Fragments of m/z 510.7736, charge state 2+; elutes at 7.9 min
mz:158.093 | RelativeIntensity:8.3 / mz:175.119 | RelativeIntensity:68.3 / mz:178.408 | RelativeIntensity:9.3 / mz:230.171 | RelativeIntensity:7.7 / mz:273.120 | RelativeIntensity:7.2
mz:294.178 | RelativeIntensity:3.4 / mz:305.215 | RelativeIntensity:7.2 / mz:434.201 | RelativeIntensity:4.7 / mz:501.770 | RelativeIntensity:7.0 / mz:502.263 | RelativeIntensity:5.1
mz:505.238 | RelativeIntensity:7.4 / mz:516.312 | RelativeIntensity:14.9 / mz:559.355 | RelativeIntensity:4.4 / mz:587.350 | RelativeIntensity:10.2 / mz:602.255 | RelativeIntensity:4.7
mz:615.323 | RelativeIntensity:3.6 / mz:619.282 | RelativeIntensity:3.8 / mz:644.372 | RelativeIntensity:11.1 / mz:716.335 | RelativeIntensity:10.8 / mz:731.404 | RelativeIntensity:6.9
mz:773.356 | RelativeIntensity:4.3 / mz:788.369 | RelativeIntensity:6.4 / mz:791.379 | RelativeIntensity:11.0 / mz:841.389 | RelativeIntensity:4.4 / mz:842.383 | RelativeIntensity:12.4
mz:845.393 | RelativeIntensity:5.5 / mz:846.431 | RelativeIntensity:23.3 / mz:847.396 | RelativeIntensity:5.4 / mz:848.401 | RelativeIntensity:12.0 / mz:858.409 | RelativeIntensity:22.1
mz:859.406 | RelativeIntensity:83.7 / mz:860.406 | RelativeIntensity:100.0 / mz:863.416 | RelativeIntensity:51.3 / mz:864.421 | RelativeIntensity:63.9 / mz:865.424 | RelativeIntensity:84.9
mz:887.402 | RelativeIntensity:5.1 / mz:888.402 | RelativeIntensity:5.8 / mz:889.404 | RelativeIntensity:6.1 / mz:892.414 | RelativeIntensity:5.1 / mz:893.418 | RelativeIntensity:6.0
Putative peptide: [TMTpro]-PNAGSDR
Estimated probability: 99%
Elemental formula: C35[13C]7H70N12[15N]2O15 | Theoretical neutral mass: 1019.5321 Da | Mass error: +0.6 ppm | Share of listed intensity explained: 27% | Cleavages seen: 6 of 6
Peak labels: 175.119 [y1] | 434.201 [y4] | 505.238 [y5] | 619.282 [y6] | 516.312 [b2] | 587.350 [b3] | 644.372 [b4] | 731.404 [b5] | 846.431 [b6] | 158.093 [y1-NH3] | 273.120 [y2-NH3] | 602.255 [y6-NH3] | 559.355 [a3] | 501.770 [precursor-H2O++] | 502.263 [precursor-NH3++] | 305.215 [whole tag]

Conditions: Biological source: Homo sapiens. Conditions of this sample: strain: HCT116; material: cell lysate; extract: soluble fraction after 48-58 °C heat gradient; multiplexed treatments: water control, O-acetyl-ADP-ribose, ADP-ribose, nicotinamide, NAD, AMP (1 mM each). Proteins were subjected to digestion with trypsin. Mass spectrometer Orbitrap Fusion Lumos, fragmentation HCD.